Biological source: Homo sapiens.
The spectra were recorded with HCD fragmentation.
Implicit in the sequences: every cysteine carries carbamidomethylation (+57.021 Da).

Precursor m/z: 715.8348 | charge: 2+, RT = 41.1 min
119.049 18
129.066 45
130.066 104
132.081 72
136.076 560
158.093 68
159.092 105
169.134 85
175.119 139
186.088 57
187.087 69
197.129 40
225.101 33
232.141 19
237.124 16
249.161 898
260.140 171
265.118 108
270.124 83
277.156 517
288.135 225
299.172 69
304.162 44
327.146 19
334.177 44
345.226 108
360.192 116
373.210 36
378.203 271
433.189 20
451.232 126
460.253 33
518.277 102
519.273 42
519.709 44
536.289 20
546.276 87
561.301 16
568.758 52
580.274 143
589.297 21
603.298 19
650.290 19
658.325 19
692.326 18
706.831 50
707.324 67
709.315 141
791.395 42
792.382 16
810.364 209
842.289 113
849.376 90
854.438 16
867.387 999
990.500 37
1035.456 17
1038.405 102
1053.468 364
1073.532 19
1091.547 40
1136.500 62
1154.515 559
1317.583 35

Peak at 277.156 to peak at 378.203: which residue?
The spacing comes out at 101.047. That corresponds to threonine (T), residue mass 101.048.

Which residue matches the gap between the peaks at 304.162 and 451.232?
The spacing comes out at 147.070. That corresponds to phenylalanine (F), residue mass 147.068.

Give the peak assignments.
| m/z | ion |
|---|---|
| 867.387 | y7 |
| 249.161 | a2 |
| 136.076 | immonium Y |
| 1154.515 | y9 |
| 277.156 | b2 |
| 1053.468 | y8 |
| 378.203 | b3 |
| 288.135 | internal-TW |
| 810.364 | y6 |
| 260.140 | internal-TW-CO |
| 580.274 | y4 |
| 709.315 | y5 |
| 175.119 | y1 |
| 451.232 | y3 |
| 360.192 | b3-H2O |
| 265.118 | internal-YT |
| 159.092 | immonium W |
| 849.376 | y7-H2O |
| 546.276 | b4-H2O |
| 270.124 | internal-TW-H2O |
| 158.093 | y1-NH3 |
| 707.324 | p-NH3^2+ |
| 1136.500 | y9-H2O |
| 568.758 | y9-H2O^2+ |
| 706.831 | p-H2O^2+ |
| 304.162 | y2 |
| 1317.583 | y10 |
| 650.290 | y10-H2O^2+ |
| 603.298 | b5-H2O |
| 1035.456 | y8-H2O |
| 237.124 | internal-YT-CO |

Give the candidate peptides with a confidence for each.
IYTWGTEEFER [almost certain, 99%]

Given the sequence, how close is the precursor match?
The computed m/z is 715.8330; the error is therefore +2.6 ppm.

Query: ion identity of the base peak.
The ion y7 accounts for m/z 867.387: the last 7 residues (GTEEFER), charge 1+.

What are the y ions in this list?
y1, y2, y3, y4, y5, y6, y7, y8, y9 and y10.